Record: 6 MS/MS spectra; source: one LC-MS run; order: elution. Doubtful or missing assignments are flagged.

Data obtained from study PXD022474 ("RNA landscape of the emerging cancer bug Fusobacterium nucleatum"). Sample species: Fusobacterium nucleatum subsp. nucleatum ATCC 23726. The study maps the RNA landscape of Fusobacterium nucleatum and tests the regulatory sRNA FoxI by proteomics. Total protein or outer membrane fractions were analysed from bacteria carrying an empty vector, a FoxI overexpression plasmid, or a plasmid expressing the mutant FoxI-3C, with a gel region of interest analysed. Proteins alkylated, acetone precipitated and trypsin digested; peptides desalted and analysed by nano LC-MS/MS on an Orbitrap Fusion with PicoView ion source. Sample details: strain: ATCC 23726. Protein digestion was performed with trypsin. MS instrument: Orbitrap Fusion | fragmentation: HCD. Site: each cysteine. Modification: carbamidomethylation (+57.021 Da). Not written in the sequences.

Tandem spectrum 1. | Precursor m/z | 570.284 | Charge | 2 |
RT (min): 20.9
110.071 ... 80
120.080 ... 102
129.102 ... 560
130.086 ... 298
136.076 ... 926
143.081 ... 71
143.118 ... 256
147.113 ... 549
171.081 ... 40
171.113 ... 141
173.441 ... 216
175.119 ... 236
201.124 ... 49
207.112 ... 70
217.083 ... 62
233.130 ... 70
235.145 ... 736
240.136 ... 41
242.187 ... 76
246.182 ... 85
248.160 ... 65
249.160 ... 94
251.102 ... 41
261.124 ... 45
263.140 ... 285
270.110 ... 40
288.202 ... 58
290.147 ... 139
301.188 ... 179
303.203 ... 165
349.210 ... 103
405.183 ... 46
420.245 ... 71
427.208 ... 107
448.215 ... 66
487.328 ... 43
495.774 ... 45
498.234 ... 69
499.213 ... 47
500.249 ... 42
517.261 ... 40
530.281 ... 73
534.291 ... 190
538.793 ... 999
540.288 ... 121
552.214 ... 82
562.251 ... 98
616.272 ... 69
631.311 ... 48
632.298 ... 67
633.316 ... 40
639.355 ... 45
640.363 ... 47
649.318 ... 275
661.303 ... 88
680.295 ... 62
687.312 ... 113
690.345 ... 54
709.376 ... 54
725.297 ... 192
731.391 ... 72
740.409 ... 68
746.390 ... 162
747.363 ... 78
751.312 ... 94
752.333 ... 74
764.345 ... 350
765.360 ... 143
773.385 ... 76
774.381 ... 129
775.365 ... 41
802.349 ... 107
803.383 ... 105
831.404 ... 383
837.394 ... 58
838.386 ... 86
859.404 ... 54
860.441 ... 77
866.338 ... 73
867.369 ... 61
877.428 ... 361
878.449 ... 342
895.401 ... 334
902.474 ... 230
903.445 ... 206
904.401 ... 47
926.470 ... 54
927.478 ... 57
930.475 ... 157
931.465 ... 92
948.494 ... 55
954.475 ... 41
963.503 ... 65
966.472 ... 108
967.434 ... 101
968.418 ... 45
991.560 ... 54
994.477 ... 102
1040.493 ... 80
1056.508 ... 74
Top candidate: VYLDN[Deamidated]NATTK (prob. 0.98)
Interpreted peaks: {"129.102": "y1-18", "130.086": "y1-17", "136.076": "immonium Y", "147.113": "y1", "235.145": "a2", "248.160": "y2", "263.140": "b2", "349.210": "y3", "420.245": "y4", "517.261": "y5-17", "534.291": "y5", "631.311": "y6-18", "649.318": "y6", "764.345": "y7", "877.428": "y8", "1040.493": "y9"}

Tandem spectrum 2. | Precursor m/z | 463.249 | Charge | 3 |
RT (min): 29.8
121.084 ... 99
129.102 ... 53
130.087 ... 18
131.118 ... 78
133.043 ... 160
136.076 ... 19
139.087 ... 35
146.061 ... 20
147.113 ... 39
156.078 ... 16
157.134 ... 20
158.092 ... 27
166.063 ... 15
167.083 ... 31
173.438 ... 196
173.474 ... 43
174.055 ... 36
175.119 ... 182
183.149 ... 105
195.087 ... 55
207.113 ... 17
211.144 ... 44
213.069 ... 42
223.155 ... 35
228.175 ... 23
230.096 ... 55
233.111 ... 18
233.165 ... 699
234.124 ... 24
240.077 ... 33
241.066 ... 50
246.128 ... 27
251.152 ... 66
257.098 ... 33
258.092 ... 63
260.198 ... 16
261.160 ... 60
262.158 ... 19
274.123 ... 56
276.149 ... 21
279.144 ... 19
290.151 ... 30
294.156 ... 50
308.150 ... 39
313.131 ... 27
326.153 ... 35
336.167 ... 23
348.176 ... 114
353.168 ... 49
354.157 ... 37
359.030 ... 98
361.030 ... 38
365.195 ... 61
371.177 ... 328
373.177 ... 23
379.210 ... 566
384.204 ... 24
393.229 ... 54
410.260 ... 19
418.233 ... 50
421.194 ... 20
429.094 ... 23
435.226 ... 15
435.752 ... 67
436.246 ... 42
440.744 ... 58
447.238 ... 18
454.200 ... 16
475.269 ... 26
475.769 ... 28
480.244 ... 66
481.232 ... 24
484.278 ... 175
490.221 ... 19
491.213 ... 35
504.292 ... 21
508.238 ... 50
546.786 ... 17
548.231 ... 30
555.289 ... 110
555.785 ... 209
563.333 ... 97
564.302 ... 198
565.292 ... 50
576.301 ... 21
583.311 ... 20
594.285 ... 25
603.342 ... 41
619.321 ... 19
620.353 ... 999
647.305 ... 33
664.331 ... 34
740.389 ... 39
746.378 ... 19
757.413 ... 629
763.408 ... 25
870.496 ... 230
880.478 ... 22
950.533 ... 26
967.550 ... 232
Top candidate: FICPLHGVVW[Trp->Kynurenin]R (prob. 0.90)
Interpreted peaks: {"133.043": "immonium C(cam)", "158.092": "y1-17", "175.119": "y1", "183.149": "internal PL-28", "195.087": "internal HG", "211.144": "internal PL", "223.155": "internal LH-28", "230.096": "internal CP-28", "233.165": "a2", "246.128": "internal IC-28", "251.152": "internal LH", "258.092": "internal CP", "261.160": "b2", "274.123": "internal IC", "290.151": "internal VW[Trp->Kynurenin]", "294.156": "internal HGV", "365.195": "y2", "371.177": "internal ICP", "379.210": "y6^2+", "393.229": "internal HGVV", "421.194": "b3", "435.752": "y7^2+", "447.238": "y3-17", "475.769": "y8-17^2+", "484.278": "y8^2+", "504.292": "internal PLHGV", "508.238": "internal CPLH", "555.785": "y9-17^2+", "563.333": "y4", "620.353": "y5", "740.389": "y6-17", "757.413": "y6", "870.496": "y7", "967.550": "y8"}

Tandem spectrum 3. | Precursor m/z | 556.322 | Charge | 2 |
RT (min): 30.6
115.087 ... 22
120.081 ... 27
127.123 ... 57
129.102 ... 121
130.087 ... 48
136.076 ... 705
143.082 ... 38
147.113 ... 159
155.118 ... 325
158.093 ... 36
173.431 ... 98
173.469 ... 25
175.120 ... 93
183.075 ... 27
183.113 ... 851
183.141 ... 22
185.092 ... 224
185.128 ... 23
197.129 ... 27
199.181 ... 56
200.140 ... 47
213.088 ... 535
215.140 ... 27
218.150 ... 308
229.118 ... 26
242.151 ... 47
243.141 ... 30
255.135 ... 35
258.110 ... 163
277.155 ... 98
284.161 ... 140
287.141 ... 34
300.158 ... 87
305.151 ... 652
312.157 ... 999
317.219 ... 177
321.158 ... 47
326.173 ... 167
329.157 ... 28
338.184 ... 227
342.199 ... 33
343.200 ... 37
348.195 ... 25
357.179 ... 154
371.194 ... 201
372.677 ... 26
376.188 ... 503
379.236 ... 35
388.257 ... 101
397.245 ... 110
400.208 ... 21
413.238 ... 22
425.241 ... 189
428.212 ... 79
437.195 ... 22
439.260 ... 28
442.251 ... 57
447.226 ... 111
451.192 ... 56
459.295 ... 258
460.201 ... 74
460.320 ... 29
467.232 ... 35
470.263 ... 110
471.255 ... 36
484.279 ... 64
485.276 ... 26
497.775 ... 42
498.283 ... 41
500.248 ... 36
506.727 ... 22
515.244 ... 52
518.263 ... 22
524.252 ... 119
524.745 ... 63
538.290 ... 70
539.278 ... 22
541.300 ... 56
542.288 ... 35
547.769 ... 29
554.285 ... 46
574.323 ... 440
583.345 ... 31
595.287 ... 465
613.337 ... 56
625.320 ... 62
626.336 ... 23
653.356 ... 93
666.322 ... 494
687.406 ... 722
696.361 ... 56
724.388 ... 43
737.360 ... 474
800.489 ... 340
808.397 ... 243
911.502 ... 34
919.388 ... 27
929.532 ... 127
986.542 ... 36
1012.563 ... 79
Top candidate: [Delta:H(2)C(2)]-VGEIIDAAVAK (prob. 0.85); or other (prob. 0.15)
Interpreted peaks: {"129.102": "y1-18", "130.087": "y1-17", "147.113": "y1", "155.118": "a2", "183.113": "b2", "200.140": "y2-18", "218.150": "y2", "242.151": "internal AAV", "258.110": "internal DAA", "284.161": "a3", "300.158": "internal GEI", "312.157": "b3", "317.219": "y3", "357.179": "internal DAAV", "371.194": "internal IDAA", "388.257": "y4", "397.245": "a4", "413.238": "internal GEII", "425.241": "b4", "459.295": "y5", "574.323": "y6", "653.356": "b6", "687.406": "y7", "724.388": "b7", "800.489": "y8", "929.532": "y9", "986.542": "y10"}

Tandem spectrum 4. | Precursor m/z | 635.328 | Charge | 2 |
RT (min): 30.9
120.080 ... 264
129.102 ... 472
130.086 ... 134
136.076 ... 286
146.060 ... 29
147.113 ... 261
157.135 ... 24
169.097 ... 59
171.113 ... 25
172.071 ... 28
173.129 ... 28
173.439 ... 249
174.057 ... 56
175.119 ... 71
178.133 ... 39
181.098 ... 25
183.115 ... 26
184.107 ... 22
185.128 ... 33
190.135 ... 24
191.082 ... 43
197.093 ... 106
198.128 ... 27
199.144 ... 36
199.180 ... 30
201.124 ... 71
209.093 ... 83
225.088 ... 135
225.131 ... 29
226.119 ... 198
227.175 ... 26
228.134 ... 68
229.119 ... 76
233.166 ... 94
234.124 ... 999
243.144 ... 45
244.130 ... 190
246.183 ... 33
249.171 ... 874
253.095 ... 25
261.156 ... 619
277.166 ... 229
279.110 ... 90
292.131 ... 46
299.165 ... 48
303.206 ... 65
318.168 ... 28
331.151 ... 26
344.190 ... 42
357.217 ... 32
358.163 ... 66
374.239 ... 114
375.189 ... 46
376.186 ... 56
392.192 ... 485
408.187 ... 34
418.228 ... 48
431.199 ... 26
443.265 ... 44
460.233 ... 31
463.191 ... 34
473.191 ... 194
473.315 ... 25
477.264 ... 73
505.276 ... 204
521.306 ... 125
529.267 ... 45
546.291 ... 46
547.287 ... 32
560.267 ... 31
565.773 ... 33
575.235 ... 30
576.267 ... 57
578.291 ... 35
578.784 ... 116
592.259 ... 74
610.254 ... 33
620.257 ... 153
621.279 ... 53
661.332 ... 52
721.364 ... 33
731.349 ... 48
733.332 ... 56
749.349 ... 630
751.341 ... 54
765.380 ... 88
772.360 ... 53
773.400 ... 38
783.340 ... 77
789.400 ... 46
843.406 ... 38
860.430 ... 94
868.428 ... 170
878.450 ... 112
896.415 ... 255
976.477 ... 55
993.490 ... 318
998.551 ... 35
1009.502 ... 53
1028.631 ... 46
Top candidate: [Delta:H(2)C(2)]-IHDLEDFINK (prob. 0.90)
Interpreted peaks: {"120.080": "immonium F", "129.102": "y1-18", "130.086": "y1-17", "147.113": "y1", "201.124": "internal DL-28", "228.134": "internal IN", "229.119": "internal DL", "243.144": "y2-18", "244.130": "y2-17", "249.171": "a2", "253.095": "internal HD", "261.156": "y2", "277.166": "b2", "357.217": "y3-17", "358.163": "internal DLE", "374.239": "y3", "376.186": "internal DFI", "392.192": "b3", "473.191": "internal DLED", "505.276": "b4", "521.306": "y4", "565.773": "y9^2+", "749.349": "b6", "765.380": "y6", "878.450": "y7", "896.415": "b7", "976.477": "y8-17", "993.490": "y8", "1009.502": "b8"}

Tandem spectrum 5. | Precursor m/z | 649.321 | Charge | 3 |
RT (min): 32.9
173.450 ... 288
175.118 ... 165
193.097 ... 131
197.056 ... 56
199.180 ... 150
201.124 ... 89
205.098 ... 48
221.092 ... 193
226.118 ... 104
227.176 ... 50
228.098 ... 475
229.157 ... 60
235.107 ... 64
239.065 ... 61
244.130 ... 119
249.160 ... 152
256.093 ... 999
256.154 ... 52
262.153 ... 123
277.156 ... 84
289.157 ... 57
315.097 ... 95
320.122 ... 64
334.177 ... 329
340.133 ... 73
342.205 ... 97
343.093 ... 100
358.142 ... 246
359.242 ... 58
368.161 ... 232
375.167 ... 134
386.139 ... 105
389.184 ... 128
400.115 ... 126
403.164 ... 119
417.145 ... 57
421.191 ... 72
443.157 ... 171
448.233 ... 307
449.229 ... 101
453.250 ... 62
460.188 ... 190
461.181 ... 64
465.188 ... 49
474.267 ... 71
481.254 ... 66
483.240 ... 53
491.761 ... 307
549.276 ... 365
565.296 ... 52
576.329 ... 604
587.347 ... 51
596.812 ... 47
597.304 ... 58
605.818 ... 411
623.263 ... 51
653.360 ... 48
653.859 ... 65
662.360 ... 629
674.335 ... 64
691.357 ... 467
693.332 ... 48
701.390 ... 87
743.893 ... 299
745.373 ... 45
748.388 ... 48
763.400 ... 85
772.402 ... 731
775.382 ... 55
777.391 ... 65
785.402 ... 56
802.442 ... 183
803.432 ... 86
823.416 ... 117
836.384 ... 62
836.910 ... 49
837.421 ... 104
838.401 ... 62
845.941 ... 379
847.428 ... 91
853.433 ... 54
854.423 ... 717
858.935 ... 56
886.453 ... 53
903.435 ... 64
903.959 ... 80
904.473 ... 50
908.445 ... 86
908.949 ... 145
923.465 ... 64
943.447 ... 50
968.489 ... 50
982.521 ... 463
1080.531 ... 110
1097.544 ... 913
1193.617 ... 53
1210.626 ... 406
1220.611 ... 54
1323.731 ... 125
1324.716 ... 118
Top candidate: [Delta:H(2)C(2)]-NDFGYLIDKYDKWSR (prob. 0.40); or [Delta:H(2)C(2)]-NDFGYIIDKYDKWSR (prob. 0.40); or other (prob. 0.20)
I/L variants: identical fragment masses.
Interpreted peaks (top candidate): {"175.118": "y1", "193.097": "internal GY-28", "199.180": "internal LI-28", "205.098": "internal FG", "221.092": "internal GY", "227.176": "internal LI", "228.098": "a2", "239.065": "b2-17", "244.130": "internal DK", "249.160": "internal YL-28", "256.093": "b2", "262.153": "y2", "277.156": "internal YL", "334.177": "internal GYL", "342.205": "internal LID", "368.161": "internal FGY", "375.167": "a3", "386.139": "b3-17", "403.164": "b3", "443.157": "b4-17", "448.233": "y3", "460.188": "b4", "483.240": "y7-17^2+", "491.761": "y7^2+", "549.276": "y8^2+", "576.329": "y4", "596.812": "y9-18^2+", "597.304": "y9-17^2+", "605.818": "y9^2+", "653.360": "y10-18^2+", "653.859": "y10-18^2+ M+1", "662.360": "y10^2+", "674.335": "y5-17", "691.357": "y5", "743.893": "y11^2+", "763.400": "y12-18^2+", "772.402": "y12^2+", "837.421": "y13-17^2+", "845.941": "y13^2+", "854.423": "y6", "982.521": "y7", "1080.531": "y8-17", "1097.544": "y8", "1193.617": "y9-17", "1210.626": "y9", "1323.731": "y10"}

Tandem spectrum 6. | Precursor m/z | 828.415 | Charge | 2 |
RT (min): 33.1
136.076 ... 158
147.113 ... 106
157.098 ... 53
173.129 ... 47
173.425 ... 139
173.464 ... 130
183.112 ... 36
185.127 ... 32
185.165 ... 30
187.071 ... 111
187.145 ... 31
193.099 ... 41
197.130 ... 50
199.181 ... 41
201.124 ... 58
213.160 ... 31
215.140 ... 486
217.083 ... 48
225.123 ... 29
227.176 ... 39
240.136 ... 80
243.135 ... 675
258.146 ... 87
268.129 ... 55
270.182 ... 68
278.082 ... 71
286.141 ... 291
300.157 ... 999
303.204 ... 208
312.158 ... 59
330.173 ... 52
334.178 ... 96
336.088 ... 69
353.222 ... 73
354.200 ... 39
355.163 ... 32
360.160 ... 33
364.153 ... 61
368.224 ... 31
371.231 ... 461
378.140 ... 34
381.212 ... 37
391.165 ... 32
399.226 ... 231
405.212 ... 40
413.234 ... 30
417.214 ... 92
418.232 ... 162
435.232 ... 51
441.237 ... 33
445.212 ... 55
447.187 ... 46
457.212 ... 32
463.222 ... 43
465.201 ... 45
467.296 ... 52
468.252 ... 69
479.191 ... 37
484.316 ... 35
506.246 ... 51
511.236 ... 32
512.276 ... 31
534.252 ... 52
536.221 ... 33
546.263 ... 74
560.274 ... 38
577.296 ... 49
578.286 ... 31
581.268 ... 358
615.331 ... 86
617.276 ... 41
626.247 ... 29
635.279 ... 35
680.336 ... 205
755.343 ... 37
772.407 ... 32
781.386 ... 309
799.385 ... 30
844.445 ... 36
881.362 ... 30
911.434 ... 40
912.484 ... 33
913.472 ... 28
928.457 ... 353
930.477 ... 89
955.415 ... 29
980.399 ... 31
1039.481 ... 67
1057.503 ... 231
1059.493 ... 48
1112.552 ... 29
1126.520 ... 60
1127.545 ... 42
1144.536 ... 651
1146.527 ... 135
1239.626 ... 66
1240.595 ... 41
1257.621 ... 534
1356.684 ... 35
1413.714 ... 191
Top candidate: IEGVLSEFTVM[Dioxidation]DGVK (prob. 0.90)
Interpreted peaks: {"147.113": "y1", "157.098": "internal GV", "173.129": "internal LS-28", "201.124": "internal LS", "215.140": "a2", "217.083": "internal SE", "225.123": "b2-18", "243.135": "b2", "270.182": "internal GVL", "286.141": "internal EGV", "300.157": "b3", "303.204": "y3", "312.158": "internal LSE-18", "330.173": "internal LSE", "336.088": "internal M[Dioxidation]DG", "364.153": "internal SEF", "371.231": "a4", "378.140": "internal VM[Dioxidation]D", "381.212": "b4-18", "399.226": "b4", "418.232": "y4", "465.201": "internal SEFT", "581.268": "y5", "680.336": "y6", "781.386": "y7", "911.434": "y8-17", "928.457": "y8", "1039.481": "y9-18", "1057.503": "y9", "1126.520": "y10-18", "1144.536": "y10", "1239.626": "y11-18", "1240.595": "y11-17", "1257.621": "y11", "1356.684": "y12", "1413.714": "y13"}